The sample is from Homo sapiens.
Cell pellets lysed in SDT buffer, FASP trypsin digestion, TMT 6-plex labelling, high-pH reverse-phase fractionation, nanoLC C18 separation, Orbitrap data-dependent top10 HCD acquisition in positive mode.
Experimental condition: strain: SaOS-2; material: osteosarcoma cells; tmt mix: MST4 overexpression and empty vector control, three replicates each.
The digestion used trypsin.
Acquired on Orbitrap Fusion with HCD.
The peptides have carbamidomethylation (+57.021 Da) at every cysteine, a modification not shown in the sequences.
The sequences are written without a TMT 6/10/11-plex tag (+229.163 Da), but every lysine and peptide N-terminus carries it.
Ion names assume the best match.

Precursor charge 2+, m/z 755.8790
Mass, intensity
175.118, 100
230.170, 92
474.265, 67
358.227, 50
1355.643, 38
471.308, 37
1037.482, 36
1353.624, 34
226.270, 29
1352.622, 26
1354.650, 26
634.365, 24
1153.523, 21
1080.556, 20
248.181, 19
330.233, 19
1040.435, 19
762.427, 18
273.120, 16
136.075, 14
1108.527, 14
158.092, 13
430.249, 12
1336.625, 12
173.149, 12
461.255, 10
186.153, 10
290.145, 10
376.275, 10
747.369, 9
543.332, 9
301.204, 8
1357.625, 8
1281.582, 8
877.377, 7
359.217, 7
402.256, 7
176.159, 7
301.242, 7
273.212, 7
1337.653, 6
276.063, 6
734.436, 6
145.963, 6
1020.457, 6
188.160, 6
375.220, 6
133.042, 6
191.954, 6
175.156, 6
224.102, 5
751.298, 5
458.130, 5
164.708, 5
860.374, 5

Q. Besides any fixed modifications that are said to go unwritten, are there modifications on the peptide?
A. No, none to report.

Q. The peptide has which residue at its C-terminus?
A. Arginine (R)

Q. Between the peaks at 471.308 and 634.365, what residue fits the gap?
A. A difference of 163.057 is observed; it matches tyrosine (Y), residue mass 163.063.

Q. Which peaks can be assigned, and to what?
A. 175.118 (y1+ +R); 290.145 (y2+ +D); 474.265 (y4+ +AI); 877.377 (y7+ +QCD); 1040.435 (y8+ +Y); 1153.523 (y9+ +L); 358.227 (b1+ +Q); 471.308 (b2+ +L); 634.365 (b3+ +Y); 762.427 (b4+ +Q); 1037.482 (b6+ +CD); 1108.527 (b7+ +A); 1336.625 (b9+ +ID); 158.092 (y1-NH3+); 273.120 (y2-NH3+); 1020.457 (b6-NH3+); 330.233 (a1+); 734.436 (a4+); 747.369 (precursor-NH3++); 276.063 (int(CD)); 133.042 (imm. C(cam)); 136.075 (imm. Y); 230.170 (whole tag)

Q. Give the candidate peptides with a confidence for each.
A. QLYQCDAIDR 0.99

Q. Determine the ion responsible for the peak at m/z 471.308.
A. The peak at m/z 471.308 comes from b2+, that is, the first 2 residues (QL), charge 1+.

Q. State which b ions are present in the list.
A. b1, b2, b3, b4, b6, b7 and b9.

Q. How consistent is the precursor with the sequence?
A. The m/z should be 755.8797 in theory, so the error is -0.9 ppm.